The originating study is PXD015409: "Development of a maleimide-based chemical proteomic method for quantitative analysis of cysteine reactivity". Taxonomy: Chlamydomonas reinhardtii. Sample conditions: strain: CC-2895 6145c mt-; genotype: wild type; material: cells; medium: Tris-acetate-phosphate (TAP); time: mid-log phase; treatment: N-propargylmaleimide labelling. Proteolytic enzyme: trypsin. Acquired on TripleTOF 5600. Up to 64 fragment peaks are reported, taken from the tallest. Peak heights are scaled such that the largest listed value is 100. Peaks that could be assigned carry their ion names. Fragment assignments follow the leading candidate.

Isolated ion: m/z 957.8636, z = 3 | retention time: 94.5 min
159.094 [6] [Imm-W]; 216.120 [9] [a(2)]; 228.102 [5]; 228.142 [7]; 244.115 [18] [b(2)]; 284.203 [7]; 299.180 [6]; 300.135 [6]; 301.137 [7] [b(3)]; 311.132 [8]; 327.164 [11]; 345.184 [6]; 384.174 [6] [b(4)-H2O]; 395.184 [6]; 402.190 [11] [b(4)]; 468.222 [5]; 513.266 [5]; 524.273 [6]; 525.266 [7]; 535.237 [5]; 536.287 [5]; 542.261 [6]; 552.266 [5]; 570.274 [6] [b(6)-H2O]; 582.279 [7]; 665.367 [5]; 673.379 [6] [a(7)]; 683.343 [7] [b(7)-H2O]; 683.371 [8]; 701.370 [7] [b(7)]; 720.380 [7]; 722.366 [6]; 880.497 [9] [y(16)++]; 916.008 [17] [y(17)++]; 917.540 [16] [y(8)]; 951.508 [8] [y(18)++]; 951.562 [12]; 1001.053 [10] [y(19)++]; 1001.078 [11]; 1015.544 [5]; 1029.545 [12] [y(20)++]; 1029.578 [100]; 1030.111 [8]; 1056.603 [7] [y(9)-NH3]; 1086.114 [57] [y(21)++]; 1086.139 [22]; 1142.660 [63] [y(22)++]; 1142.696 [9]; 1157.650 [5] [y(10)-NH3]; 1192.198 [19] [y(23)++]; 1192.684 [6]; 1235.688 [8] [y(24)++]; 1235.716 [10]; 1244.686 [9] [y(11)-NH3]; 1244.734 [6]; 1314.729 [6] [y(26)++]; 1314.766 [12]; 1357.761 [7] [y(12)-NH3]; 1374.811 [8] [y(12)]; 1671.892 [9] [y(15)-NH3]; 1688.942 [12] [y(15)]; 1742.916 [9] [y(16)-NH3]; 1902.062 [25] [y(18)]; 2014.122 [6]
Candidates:
#1 GWGTSVIIGVAAAGQEISTRPFQLVTGR, probable, 90%
Mods: none | Molecular formula: C128H207N37O38 | Theoretical neutral mass: 2870.5403 Da | Precursor mass error: +10.0 ppm | Bonds covered: 14 of 27 | Source protein: S-(hydroxymethyl)glutathione dehydrogenase (CHLRE_12g543350v5, A0A2K3D6Q9) | Location: 293-320 | Protein's organism: Chlamydomonas reinhardtii | Neutral mass: 2870.569 Da